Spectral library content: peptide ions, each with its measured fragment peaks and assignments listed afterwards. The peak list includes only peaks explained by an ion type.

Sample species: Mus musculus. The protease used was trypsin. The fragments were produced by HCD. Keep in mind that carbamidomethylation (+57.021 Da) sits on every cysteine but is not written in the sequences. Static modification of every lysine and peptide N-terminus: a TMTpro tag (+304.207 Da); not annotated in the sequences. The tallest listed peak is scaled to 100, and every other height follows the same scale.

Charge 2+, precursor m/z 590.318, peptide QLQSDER
158.0921 5 y1-NH3
175.1187 29 y1
287.1339 3 y2-NH3
304.1612 100 y2
305.2143 7 cleaved tag
433.2723 13 b1
546.3570 7 b2
581.3089 13 precursor-H2O²⁺
674.4133 9 b3
747.3629 5 y6
761.4470 3 b4
876.4736 76 b5
1005.5203 8 b6
Probability correct: 98%